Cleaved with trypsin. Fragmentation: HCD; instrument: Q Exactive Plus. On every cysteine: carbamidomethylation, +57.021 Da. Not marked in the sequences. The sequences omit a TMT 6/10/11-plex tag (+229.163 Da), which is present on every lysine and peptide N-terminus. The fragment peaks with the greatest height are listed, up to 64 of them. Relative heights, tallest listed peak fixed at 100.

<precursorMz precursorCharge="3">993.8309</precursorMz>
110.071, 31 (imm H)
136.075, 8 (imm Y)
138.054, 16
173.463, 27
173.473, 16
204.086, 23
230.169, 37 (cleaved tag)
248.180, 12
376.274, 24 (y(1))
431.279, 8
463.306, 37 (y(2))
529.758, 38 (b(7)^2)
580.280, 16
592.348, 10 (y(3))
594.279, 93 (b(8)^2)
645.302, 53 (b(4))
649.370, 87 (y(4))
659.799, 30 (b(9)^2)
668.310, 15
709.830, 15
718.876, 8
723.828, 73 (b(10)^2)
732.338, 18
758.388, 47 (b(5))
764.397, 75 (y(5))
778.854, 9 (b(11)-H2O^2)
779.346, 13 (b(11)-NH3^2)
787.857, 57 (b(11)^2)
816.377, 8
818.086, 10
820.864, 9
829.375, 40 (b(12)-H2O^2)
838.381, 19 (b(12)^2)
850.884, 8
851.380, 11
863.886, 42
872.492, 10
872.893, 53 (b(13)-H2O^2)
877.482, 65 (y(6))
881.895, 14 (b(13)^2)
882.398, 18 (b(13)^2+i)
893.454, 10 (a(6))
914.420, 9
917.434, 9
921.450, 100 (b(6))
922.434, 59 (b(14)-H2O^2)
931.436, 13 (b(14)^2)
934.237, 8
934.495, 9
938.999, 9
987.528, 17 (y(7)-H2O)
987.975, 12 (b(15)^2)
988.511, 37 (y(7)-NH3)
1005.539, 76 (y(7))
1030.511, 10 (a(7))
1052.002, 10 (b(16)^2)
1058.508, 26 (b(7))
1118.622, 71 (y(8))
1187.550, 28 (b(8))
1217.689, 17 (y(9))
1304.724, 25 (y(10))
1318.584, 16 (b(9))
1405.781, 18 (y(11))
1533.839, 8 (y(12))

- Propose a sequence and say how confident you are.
  1) EGNDLYHEMQQTSVIQLDGESK - near certain

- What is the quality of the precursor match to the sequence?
  Computed m/z 993.8305, giving +0.4 ppm error.

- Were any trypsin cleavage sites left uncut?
  No, none.